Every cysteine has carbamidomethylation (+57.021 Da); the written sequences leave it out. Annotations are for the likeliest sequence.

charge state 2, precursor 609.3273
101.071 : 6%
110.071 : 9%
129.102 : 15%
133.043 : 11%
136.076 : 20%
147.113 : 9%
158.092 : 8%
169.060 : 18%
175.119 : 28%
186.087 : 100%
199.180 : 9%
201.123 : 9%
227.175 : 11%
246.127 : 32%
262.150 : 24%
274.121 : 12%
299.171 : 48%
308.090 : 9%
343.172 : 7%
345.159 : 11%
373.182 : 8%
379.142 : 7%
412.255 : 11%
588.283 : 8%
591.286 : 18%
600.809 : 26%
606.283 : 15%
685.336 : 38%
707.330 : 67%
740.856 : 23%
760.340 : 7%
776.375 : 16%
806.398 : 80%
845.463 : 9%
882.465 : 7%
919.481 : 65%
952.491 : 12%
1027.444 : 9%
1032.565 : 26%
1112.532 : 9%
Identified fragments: 101.071 imm Q | 158.092 a(2) | 169.060 b(2)-NH3 | 175.119 y(1) | 186.087 b(2) | 199.180 int IL-CO | 201.123 int VT | 227.175 int IL | 262.150 y(2) | 299.171 b(3) | 412.255 b(4) | 600.809 p-NH3^2 | 606.283 y(5) | 707.330 y(6) | 806.398 y(7) | 919.481 y(8) | 1032.565 y(9)
First choice: GQILVTTQDSR
Posterior probability: 99%
Also possible: none
Modified residues: none; Elemental formula: C50H88N16O19; Precursor mass error: -0.9 ppm; Explained intensity: 64%; Cleavages seen: 7 of 10; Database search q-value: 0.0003; Measured neutral mass: 1216.640 Da; Residues the ladder does not order: G1-Q2, T7-D9

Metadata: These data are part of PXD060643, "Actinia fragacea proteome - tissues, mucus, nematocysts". Organism: Actinia fragacea. Conditions of this sample: material: nematocysts; extract: SDT buffer protein extract, trypsin digest. Proteins were subjected to digestion with trypsin. Spectra from Q Exactive HF.